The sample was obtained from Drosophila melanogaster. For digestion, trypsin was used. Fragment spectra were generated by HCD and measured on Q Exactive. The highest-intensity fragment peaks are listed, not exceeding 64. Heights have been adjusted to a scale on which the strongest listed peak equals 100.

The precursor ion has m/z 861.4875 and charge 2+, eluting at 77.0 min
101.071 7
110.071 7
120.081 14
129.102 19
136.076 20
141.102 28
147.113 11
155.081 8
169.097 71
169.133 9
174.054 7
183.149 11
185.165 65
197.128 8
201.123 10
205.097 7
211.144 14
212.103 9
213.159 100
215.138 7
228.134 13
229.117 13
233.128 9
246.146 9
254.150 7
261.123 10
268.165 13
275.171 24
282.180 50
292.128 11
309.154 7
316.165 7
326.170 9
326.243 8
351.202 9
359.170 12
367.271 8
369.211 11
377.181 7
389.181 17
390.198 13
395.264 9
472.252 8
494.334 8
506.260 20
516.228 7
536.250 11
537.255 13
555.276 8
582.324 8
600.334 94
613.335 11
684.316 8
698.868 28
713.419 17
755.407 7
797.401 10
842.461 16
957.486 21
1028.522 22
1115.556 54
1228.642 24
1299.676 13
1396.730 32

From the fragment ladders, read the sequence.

Precursor m/z 861.4875, charge 2+, neutral mass 1720.960 Da.

y series, read from the C-terminus, starting from water plus a proton (19.018):
y1 147.113: +128.095 = K
y(n) 275.171: +128.058 = a gap that may be Q, or A + G (this step gives no order)
y(n) 390.198: +115.027 = D
y(n) 600.334: +210.136 = a gap that may be L/I + P (this step gives no order)
y(n) 713.419: +113.085 = L/I
y(n) 842.461: +129.042 = E
y(n) 957.486: +115.025 = D
y(n) 1028.522: +71.036 = A
y(n) 1115.556: +87.034 = S
y(n) 1228.642: +113.086 = L/I
y(n) 1299.676: +71.034 = A
y(n) 1396.730: +97.054 = P
The gap from the last y ion to the whole peptide (MH+) is 325.24, which corresponds to residues left unassigned

b ions: N-terminus first, starting mass one proton (1.007):
b2 213.159: +212.152 = a gap that may be L/I + V (this step gives no order)
b3 326.243: +113.084 = L/I
b5 494.334: +168.091 = a gap that may be A + P (this step gives no order)

From these steps alone: <212.152>LPALSADEL<210.136>D<128.058>K. Any L could be I.

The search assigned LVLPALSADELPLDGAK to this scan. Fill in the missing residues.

The gap of 212.152 is LV, calculated 212.152.
The gap of 210.136 is PL, calculated 210.137.
The gap of 128.058 is GA, calculated 128.059.
Calculated mass 1720.961 Da; observed 1720.960 Da.

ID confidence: firm, 99%
Explained peaks: [(129.102, "y1-H2O"), (141.102, "PA-CO internal"), (147.113, "y1"), (169.097, "PA internal"), (183.149, "LP-CO internal"), (185.165, "a2"), (201.123, "y2-NH3"), (211.144, "LP internal"), (213.159, "b2"), (229.117, "LD internal"), (275.171, "y3"), (282.180, "LPA internal"), (326.170, "PLD internal"), (326.243, "b3"), (369.211, "PALS internal"), (390.198, "y4"), (395.264, "LPAL internal"), (494.334, "b5"), (555.276, "PALSAD internal"), (582.324, "y6-H2O"), (600.334, "y6"), (698.868, "y14^2+"), (713.419, "y7"), (755.407, "y15^2+"), (842.461, "y8"), (957.486, "y9"), (1028.522, "y10"), (1115.556, "y11"), (1228.642, "y12"), (1299.676, "y13"), (1396.730, "y14")]